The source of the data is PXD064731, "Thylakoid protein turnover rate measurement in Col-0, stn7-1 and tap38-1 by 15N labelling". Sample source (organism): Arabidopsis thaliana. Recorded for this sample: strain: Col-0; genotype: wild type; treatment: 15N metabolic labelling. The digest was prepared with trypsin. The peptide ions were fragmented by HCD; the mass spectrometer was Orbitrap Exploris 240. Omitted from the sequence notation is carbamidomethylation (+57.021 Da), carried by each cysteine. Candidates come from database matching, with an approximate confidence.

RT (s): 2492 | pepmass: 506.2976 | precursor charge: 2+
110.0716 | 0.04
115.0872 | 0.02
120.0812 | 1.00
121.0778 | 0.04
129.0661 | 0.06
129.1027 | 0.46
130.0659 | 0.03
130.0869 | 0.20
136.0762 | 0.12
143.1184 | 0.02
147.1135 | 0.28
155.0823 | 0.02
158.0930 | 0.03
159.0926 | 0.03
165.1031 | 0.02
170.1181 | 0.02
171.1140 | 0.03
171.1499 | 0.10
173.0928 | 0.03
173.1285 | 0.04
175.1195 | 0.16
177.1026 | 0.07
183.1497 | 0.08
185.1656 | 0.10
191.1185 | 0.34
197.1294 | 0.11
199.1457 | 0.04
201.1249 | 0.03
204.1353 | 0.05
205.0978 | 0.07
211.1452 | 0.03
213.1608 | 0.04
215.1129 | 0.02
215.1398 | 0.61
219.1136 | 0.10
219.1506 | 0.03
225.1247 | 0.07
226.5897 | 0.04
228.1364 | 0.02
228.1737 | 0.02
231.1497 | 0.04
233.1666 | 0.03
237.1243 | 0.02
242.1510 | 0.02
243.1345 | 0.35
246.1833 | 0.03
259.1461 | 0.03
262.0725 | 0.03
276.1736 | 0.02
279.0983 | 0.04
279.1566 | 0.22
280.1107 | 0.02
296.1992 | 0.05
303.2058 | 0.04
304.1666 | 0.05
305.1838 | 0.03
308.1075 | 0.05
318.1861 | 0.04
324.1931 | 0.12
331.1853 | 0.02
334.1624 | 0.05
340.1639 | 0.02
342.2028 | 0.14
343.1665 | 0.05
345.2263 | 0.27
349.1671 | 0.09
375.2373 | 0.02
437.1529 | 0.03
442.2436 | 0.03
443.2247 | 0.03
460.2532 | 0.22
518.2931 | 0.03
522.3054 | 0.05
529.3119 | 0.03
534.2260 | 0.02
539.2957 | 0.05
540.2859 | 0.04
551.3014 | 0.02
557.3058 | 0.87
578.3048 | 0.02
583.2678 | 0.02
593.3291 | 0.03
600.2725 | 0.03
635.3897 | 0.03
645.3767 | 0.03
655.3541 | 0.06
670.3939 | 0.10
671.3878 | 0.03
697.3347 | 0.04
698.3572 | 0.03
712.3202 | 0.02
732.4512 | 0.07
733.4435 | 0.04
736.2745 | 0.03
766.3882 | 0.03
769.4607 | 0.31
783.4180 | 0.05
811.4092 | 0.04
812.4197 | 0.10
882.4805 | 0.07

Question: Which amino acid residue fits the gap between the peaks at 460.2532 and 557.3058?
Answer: With a residue mass of 97.0528, proline (P) matches the gap of 97.0526.

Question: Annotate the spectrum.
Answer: [(175.1195, "y1"), (345.2263, "y3"), (460.2532, "y4"), (557.3058, "y5"), (279.1566, "y5++"), (670.3939, "y6"), (769.4607, "y7"), (243.1345, "b2"), (342.2028, "b3"), (158.0930, "y1-NH3"), (442.2436, "y4-H2O"), (443.2247, "y4-NH3"), (225.1247, "b2-H2O"), (324.1931, "b3-H2O"), (215.1398, "a2")]

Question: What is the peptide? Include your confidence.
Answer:
1. EIVLPN(deam)GIR	99%

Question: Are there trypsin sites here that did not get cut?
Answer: None.

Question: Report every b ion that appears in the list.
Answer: b2 and b3.

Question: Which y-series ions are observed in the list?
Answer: y1, y3, y4, y5, y6 and y7.

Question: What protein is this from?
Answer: Peptidyl-prolyl cis-trans isomerase FKBP17-2, chloroplastic (FKBP17-2, Q9LDY5), residues 118 to 126.